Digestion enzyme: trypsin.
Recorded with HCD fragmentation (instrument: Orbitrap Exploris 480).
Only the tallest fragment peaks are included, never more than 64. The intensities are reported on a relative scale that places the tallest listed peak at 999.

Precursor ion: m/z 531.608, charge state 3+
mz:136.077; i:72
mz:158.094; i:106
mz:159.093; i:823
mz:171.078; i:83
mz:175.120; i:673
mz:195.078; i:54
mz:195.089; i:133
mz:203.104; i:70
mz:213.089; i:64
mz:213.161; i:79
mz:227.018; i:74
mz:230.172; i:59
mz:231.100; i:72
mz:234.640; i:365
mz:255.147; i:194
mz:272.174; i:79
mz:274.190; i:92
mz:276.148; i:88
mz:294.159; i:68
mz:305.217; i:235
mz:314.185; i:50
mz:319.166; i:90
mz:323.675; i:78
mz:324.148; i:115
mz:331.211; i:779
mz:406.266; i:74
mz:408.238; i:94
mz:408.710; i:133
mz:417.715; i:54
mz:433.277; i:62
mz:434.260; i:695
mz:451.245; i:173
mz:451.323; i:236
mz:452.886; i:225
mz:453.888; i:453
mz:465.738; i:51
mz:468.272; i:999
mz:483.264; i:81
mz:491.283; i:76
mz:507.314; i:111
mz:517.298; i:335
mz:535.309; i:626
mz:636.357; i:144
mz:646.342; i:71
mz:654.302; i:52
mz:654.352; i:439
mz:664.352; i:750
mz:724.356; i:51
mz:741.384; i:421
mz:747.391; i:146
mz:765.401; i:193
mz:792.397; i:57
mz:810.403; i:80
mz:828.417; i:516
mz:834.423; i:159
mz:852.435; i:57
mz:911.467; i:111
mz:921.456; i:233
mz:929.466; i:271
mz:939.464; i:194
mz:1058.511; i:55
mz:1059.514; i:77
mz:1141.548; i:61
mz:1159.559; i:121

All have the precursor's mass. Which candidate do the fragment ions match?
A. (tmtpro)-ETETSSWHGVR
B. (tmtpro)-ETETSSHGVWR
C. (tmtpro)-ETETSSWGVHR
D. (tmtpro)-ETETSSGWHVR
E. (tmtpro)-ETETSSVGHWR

A ((tmtpro)-ETETSSWHGVR). Tally of matched b and y ions: 17 for A, 14 for B, 15 for C, 14 for D and 13 for E.

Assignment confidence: very strong
Peak identities: y1 +R (175.12), y2 +V (274.19), y3 +G (331.21), y4 +H (468.27), y4^2 (234.64), y5 +W (654.35), y6 +S (741.38), y7 +S (828.42), y8 +T (929.47), y9 +E (1058.51), y10 +T (1159.56), b1 +(tmtpro)-E (434.26), b2 +T (535.31), b3 +E (664.35), b4 +T (765.40), b5 +S (852.44), b6 +S (939.46), y1-NH3 (158.09), y3-NH3 (314.19), y4-NH3 (451.25), y5-NH3^2 (319.17), y6-NH3 (724.36), y7-H2O (810.40), y10-H2O (1141.55), b2-H2O (517.30), b3-H2O (646.34), b4-H2O (747.39), b5-H2O (834.42), b6-H2O (921.46), a1 (406.27), a2 (507.31), a3 (636.36), a6 (911.47), HG internal (195.09), TE-CO internal (203.10), TE-H2O internal (213.09), TE internal (231.10), HGV internal (294.16), WH internal (324.15), immonium W (159.09), intact tag (305.22)